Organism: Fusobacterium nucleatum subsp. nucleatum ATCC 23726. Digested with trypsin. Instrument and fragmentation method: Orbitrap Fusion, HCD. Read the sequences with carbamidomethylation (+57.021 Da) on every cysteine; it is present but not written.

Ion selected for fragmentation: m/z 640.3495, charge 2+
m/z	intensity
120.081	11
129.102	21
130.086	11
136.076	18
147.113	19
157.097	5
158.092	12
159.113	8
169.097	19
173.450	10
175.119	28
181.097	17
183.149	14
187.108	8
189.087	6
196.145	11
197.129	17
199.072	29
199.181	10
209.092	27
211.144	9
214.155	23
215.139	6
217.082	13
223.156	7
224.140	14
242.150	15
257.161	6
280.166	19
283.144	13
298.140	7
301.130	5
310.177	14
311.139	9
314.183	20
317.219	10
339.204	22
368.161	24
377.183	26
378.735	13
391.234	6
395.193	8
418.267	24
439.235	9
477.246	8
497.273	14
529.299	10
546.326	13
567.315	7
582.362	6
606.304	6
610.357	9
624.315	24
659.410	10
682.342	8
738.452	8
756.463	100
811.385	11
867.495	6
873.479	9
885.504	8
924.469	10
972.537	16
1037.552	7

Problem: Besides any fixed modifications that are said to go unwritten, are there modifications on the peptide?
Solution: Yes. Mods: cyclisation to pyroglutamate on the N-terminus.

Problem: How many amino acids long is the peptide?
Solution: Its length is 12 residues.

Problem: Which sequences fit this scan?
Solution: (pyro)-QPVSEPLQTGIK [0.99]

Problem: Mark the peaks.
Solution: 129.102 [y1-H2O]; 130.086 [y1-NH3]; 147.113 [y1]; 181.097 [a2]; 209.092 [b2]; 280.166 [a3]; 317.219 [y3]; 339.204 [int. PLQ]; 377.183 [b4-H2O]; 378.735 [y7^2+]; 395.193 [b4]; 418.267 [y4]; 497.273 [int. PLQTG]; 529.299 [y5-NH3]; 546.326 [y5]; 610.357 [int. PLQTGI]; 659.410 [y6]; 738.452 [y7-H2O]; 756.463 [y7]; 867.495 [y8-H2O]; 885.504 [y8]; 972.537 [y9]

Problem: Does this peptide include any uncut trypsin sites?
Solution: No.